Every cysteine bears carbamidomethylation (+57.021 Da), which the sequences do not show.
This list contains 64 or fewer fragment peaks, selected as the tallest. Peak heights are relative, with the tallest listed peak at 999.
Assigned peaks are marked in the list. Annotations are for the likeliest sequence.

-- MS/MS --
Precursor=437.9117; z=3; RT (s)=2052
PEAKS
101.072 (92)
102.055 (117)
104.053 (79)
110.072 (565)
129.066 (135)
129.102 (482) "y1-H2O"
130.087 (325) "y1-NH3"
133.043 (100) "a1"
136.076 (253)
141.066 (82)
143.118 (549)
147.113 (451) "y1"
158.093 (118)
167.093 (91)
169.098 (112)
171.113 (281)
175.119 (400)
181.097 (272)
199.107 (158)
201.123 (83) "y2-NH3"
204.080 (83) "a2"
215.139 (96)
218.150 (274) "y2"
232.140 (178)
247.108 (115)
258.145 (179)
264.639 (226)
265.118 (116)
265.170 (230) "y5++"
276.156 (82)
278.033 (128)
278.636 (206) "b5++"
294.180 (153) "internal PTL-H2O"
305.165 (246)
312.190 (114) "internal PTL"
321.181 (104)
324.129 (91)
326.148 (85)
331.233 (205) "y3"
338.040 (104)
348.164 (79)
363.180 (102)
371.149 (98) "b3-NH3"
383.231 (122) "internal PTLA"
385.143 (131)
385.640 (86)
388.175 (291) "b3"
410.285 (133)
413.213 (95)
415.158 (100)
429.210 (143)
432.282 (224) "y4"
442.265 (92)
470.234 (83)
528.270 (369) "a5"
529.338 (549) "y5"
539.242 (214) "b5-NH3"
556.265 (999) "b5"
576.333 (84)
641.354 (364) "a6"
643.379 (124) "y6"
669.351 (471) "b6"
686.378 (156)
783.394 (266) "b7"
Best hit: CARPALNPTLAK
Certainty: 99%
Modifications: only the fixed ones; Formula: C56H98N18O16S; Monoisotopic mass: 1310.7129 Da; Matched intensity: 52%; Bonds covered: 8 of 11; Precursor neutral mass: 1310.713 Da; Order taken from the database: C1-R3, P4-A5

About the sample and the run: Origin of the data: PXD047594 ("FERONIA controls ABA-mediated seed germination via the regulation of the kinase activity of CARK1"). This one is from Arabidopsis thaliana. The sample: material: immunoprecipitated protein; extract: immunoprecipitation, tryptic digest. Protein digestion was performed with trypsin. The instrument was Q Exactive HF, and the fragmentation method was HCD.